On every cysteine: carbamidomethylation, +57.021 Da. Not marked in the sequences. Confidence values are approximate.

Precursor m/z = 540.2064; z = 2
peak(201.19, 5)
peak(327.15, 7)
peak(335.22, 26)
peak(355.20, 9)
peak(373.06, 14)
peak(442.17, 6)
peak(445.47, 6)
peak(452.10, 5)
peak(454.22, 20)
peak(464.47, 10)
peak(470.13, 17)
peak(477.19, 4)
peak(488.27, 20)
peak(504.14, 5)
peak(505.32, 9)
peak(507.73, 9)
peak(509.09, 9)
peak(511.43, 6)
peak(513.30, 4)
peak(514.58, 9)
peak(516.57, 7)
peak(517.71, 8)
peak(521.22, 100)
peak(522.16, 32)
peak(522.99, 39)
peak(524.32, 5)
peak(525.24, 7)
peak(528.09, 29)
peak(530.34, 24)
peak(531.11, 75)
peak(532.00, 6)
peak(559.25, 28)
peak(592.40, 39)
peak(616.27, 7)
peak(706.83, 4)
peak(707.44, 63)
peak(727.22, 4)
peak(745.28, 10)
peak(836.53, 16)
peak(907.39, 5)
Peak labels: 335.22 (y2), 464.47 (y3), 521.22 (y4), 592.40 (y5), 707.44 (y6), 836.53 (y7), 907.39 (y8), 454.22 (y8(2+)), 373.06 (b4), 488.27 (b5), 559.25 (b6), 616.27 (b7), 745.28 (b8), 504.14 (y4-NH3), 355.20 (b4-H2O), 470.13 (b5-H2O), 727.22 (b8-H2O), 531.11 (precursor-H2O(2+)), 522.16 (y4 isotope)
Call: GDAEDAGECR, 99%
Formula: C39H62N14O20S
Monoisotopic mass: 1078.3986 Da
Explained intensity: 71%
Bonds covered: 7 of 9
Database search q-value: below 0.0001
Order taken from the database: G1-D2, C9-R10

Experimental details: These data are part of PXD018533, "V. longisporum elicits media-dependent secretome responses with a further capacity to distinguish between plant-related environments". Organism(s): Verticillium longisporum. Supernatant proteins precipitated with TCA/acetone, separated by 12% SDS-PAGE, lanes cut into ten slices, in-gel trypsin digestion; C18 PepMap nano-LC with LTQ Velos Pro MS/MS; Proteome Discoverer Sequest/Mascot search, spectral counting. Peptides were generated by digestion with trypsin. Instrument used: LTQ Orbitrap Velos. Fragmentation used: CID. The fragment scans are low resolution (about ±0.5 m/z).